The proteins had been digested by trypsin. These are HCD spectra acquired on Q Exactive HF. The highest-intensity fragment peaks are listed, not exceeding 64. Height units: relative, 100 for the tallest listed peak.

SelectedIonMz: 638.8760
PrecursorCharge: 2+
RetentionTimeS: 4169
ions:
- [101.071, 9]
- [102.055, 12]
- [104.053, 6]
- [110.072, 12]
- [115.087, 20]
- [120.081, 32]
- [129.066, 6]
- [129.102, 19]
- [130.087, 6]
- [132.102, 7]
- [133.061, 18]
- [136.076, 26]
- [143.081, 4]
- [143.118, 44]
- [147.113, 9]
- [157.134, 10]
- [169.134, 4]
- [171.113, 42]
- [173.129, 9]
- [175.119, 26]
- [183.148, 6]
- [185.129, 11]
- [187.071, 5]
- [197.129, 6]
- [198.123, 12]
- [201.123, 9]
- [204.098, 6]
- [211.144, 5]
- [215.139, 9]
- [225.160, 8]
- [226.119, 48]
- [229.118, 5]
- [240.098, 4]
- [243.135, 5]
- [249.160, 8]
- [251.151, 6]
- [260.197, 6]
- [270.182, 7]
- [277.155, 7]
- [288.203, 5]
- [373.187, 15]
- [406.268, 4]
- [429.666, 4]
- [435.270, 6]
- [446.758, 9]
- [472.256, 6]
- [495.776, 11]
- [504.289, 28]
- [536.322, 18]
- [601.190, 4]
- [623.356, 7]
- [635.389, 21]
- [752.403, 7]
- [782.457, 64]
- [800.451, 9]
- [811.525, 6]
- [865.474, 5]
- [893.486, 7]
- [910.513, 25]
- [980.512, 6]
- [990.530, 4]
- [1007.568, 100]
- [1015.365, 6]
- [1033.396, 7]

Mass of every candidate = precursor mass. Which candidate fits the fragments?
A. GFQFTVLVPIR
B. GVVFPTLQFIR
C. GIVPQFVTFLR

Best fit: C
Ion matches (b and y): 2 for A, 3 for B and 11 for C.

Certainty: 0.99
Peak annotations:
y1 175.119
y2 288.203
y3 435.270
y4 536.322
y5 635.389
y6 782.457
y7 910.513
y8 1007.568
y8(2+) 504.289
b2 171.113
b3 270.182
y7-NH3 893.486
y7-H2O(2+) 446.758
y8-NH3(2+) 495.776
a2 143.118
int(VP-CO) 169.134
int(VT-CO) 173.129
int(VP) 197.129
int(PQ-CO) 198.123
int(VT) 201.123
int(PQ) 226.119
int(PQF) 373.187
int(VPQF) 472.256
immonium Q 101.071
immonium F 120.081